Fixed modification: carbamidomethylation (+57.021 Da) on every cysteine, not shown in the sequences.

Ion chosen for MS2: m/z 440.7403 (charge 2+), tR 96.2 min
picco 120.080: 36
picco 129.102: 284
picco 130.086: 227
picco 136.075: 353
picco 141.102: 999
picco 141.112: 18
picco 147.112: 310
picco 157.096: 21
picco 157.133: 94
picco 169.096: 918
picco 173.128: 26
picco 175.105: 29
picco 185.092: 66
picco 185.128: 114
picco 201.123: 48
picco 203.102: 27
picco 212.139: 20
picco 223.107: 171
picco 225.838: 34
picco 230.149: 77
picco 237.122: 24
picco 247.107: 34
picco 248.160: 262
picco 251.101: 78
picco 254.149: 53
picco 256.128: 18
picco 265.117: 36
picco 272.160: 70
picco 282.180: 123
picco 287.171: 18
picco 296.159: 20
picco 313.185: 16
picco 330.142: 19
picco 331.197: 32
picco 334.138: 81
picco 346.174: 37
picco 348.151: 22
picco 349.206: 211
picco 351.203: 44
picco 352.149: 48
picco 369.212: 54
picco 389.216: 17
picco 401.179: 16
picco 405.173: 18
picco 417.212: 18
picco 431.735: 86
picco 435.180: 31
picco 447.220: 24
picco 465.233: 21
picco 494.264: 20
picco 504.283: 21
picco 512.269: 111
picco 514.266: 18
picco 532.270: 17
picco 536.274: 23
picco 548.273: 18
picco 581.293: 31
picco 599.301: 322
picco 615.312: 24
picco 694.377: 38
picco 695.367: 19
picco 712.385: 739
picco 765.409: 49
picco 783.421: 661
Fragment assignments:
129.10  y1-H2O+
130.09  y1-NH3+
136.08  imm. Y
141.10  a2+
147.11  y1+
157.13  internal AL-CO
169.10  b2+
173.13  internal LS-CO
185.09  internal TT-H2O
185.13  internal AL
201.12  internal LS
203.10  internal TT
223.11  internal SY-CO
230.15  y2-H2O+
237.12  internal YT-CO
247.11  internal YT-H2O
248.16  y2+
251.10  internal SY
254.15  internal ALS-H2O
265.12  internal YT
272.16  internal ALS
282.18  b3+
331.20  y3-H2O+
334.14  internal SYT-H2O
349.21  y3+
351.20  b4-H2O+
352.15  internal SYT
369.21  b4+
431.74  precursor-H2O++
465.23  internal LSYT
504.28  a5+
512.27  y4+
514.27  b5-H2O+
532.27  b5+
581.29  y5-H2O+
599.30  y5+
615.31  b6-H2O+
694.38  y6-H2O+
712.39  y6+
765.41  y7-H2O+
783.42  y7+
Interpretation: PALSYTTK, secure
Molecular formula: C40H65N9O13 | Calculated mass: 879.4702 Da | Bonds covered: 7 of 7 | Protein: Protein polybromo-1 (PBRM1, Q86U86) | Protein positions: 889-896 | Species: Homo sapiens | Observed mass: 879.466 Da | Specificity: one end was not made by the enzyme | Order taken from the database: none

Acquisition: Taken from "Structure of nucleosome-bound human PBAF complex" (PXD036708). The material is from Homo sapiens. The protease here was trypsin. Fragment spectra were generated by HCD and measured on Q Exactive.